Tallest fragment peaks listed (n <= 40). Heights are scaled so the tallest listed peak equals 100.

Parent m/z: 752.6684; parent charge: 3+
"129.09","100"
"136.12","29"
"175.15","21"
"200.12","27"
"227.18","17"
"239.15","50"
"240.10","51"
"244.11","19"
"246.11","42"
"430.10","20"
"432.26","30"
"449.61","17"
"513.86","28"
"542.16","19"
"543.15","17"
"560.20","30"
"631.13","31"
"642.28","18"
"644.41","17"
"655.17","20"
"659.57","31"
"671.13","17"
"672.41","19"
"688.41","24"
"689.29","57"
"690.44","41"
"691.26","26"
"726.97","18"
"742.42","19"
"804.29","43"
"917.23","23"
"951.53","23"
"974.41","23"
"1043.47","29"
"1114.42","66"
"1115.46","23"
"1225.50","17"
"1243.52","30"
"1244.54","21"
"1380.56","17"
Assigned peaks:
- 175.15: y1+ +R
- 246.11: y2+ +A
- 432.26: y4+ +GE
- 560.20: y5+ +Q
- 689.29: y6+ +E
- 804.29: y7+ +D
- 974.41: y9+ +GL
- 129.09: b2++ +QK
- 726.97: b13++
- 542.16: y5-H2O+
- 1043.47: y10-H3PO4+
- 1243.52: y12-H3PO4+
- 1380.56: y13-H3PO4+
- 951.53: y18-H3PO4++
- 239.15: b2-H2O+
- 240.10: b2-NH3+
- 513.86: b9-H2O++
- 671.13: y12++ or b18+++
- 136.12: Imm-Y
- 1244.54: y12-H3PO4+ isotope
Ranked matches:
- QKGSYLTHEAS(ph)GLDEQGEAR (prob. 60%)
- QKGS(ph)YLTHEASGLDEQGEAR (prob. 25%)
- QKGSYLT(ph)HEASGLDEQGEAR (prob. 10%)
The fragments leave the site open.
Taxon: Rattus norvegicus
Neutral mass: 2254.983 Da

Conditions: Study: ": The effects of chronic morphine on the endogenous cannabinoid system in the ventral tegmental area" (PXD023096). The material is from Rattus norvegicus. Recorded for this sample: strain: Sprague Dawley; material: ventral tegmental area tissue; extract: RIPA lysate, SDS-PAGE in-gel trypsin digest. Analysis was carried out on Orbitrap Fusion Lumos. MS2 resolution: low (0.5 m/z tolerance).